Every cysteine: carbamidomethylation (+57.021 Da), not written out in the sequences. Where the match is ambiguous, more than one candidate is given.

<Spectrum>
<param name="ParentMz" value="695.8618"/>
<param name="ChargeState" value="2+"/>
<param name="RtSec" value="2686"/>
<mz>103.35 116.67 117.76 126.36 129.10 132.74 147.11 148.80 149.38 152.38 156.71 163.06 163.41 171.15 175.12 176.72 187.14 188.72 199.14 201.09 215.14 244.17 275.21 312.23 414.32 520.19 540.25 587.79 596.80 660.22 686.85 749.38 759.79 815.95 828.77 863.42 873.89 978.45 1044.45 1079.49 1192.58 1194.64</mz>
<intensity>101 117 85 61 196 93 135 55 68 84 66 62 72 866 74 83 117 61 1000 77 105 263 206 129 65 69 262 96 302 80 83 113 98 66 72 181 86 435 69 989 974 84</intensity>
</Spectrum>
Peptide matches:
* VVITDNNSGTDKK, probability 99%
PTMs: none
Calculated mass: 1389.7100 Da
Explained intensity: 74%
Backbone bonds with an ion: 7 of 12
From protein: Hemicentin-like protein (g11674, M1HHN9)
Protein positions: 388-400
Taxon: Stylophora pistillata
Order taken from the database: N7-D11
Peak assignments: {"129.10": "y1-18", "147.11": "y1", "171.15": "a2", "187.14": "int(IT-28)", "199.14": "b2", "215.14": "int(IT)", "275.21": "y2", "312.23": "b3", "540.25": "y10^2", "587.79": "y11-18^2", "596.80": "y11^2", "749.38": "y7", "863.42": "y8", "978.45": "y9", "1079.49": "y10", "1192.58": "y11"}

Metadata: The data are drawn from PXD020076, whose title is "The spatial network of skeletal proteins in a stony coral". The sample material stems from Stylophora pistillata. Enzymatic digestion was performed using trypsin. Analysis was carried out on Q Exactive HF.